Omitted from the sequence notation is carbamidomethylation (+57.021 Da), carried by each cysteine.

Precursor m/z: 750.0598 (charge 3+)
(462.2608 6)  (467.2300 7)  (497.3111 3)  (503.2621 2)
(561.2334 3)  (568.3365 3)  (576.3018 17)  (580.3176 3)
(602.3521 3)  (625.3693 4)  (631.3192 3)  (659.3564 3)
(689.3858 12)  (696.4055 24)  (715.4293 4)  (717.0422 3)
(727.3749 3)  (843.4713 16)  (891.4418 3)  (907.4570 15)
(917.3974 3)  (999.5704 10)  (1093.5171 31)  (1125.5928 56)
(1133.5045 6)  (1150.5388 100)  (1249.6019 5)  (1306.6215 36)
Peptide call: LVQGVQAFVGVGGEW(+31.99)LNDLSK
Conf.: 90%
Lower-ranked matches: none found
Elemental formula: C101H158N26O32; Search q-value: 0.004; Precursor neutral mass: 2247.158 Da; Stretches of unproven order: L1-V5, G13-E14, D18-K21
Peaks accounted for:
1150.5388,y10
1306.6215,y12
1093.5171,y9
696.4055,b7
576.3018,y5
843.4713,b8
907.4570,y7
689.3858,y6
999.5704,b10
462.2608,y4
1133.5045,y10-NH3
1249.6019,y11
625.3693,b6
561.2334,int(W(+31.99)LND)
497.3111,b5

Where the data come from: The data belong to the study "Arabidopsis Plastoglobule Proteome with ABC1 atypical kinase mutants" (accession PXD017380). Biological source: Arabidopsis thaliana. Sample details: strain: Col-0; time: 2.5 weeks growth; medium: soil, 16 hour photoperiod. Cleaved with trypsin. The mass spectrometer used for acquisition was Q Exactive.